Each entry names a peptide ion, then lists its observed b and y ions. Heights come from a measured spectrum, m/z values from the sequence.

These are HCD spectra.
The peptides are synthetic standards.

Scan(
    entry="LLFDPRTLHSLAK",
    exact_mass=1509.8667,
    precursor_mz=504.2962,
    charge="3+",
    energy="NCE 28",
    peaks={147.113: (0.020, "y1+"), 218.150: (0.020, "y2+"), 227.175: (0.130, "b2+"), 489.271: (0.030, "b4+"), 511.809: (1.000, "y9++"), 569.322: (0.020, "y10++"), 642.857: (0.400, "y11++"), 699.399: (0.180, "y12++")}
)

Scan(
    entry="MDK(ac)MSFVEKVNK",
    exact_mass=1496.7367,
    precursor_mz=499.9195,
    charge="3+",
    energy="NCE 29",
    peaks={147.113: (0.130, "y1+"), 244.663: (0.010, "y4++"), 247.075: (0.180, "b2+"), 261.156: (0.200, "y2+"), 309.184: (0.010, "y5++"), 358.719: (0.100, "y6++"), 360.224: (0.150, "y3+"), 417.180: (0.390, "b3+"), 432.253: (0.070, "y7++"), 475.769: (0.200, "y8++"), 488.319: (0.180, "y4+"), 541.289: (0.330, "y9++"), 548.221: (0.070, "b4+"), 617.362: (0.440, "y5+"), 626.342: (0.520, "y10++"), 635.253: (0.080, "b5+"), 683.855: (1.000, "y11++"), 716.430: (0.260, "y6+"), 782.321: (0.070, "b6+"), 863.499: (0.120, "y7+"), 950.531: (0.350, "y8+"), 1081.571: (0.190, "y9+")}
)

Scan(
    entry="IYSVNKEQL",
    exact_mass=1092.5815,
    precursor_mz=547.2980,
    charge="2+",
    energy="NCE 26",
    peaks={132.102: (0.070, "y1+"), 260.160: (0.020, "y2+"), 277.155: (0.330, "b2+"), 364.187: (0.090, "b3+"), 409.224: (0.020, "y7++"), 481.751: (0.070, "b8++"), 490.756: (0.050, "y8++"), 517.298: (0.040, "y4+"), 631.341: (0.180, "y5+"), 730.409: (0.110, "y6+"), 817.441: (1.000, "y7+"), 834.436: (0.060, "b7+"), 962.494: (0.080, "b8+"), 980.505: (0.220, "y8+")}
)

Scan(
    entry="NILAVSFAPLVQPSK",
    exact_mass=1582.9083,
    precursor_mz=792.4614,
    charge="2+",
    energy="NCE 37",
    peaks={147.113: (0.080, "y1+"), 228.134: (1.000, "b2+"), 234.145: (0.130, "y2+"), 331.198: (0.570, "y3+"), 341.218: (0.730, "b3+"), 384.734: (0.010, "y7++"), 412.255: (0.270, "b4+"), 420.253: (0.020, "y8++"), 459.256: (0.130, "y4+"), 511.324: (0.040, "b5+"), 558.325: (0.120, "y5+"), 598.356: (0.020, "b6+"), 671.409: (0.020, "y6+"), 768.461: (0.490, "y7+"), 839.499: (0.160, "y8+"), 986.567: (0.070, "y9+"), 1073.599: (0.190, "y10+"), 1172.667: (0.080, "y11+"), 1243.704: (0.060, "y12+"), 1356.789: (0.030, "y13+")}
)

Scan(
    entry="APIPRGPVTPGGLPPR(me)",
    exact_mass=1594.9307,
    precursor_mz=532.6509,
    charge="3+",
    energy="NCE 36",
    peaks={169.097: (0.330, "b2+"), 189.135: (0.340, "y1+"), 192.124: (0.070, "y3++"), 282.181: (0.060, "b3+"), 286.187: (0.070, "y2+"), 354.214: (0.510, "y7++"), 383.240: (0.810, "y3+"), 394.742: (0.020, "b8++"), 404.737: (0.030, "y8++"), 496.324: (0.060, "y4+"), 535.335: (0.030, "b5+"), 553.346: (0.320, "y5+"), 592.357: (0.060, "b6+"), 609.359: (0.050, "y12++"), 610.367: (1.000, "y6+"), 657.886: (0.640, "y13++"), 707.420: (0.960, "y7+"), 714.428: (0.200, "y14++"), 762.954: (0.070, "y15++"), 788.478: (0.220, "b8+"), 808.468: (0.050, "y8+"), 889.525: (0.370, "b9+"), 1061.610: (0.030, "y11+"), 1100.621: (0.060, "b12+")}
)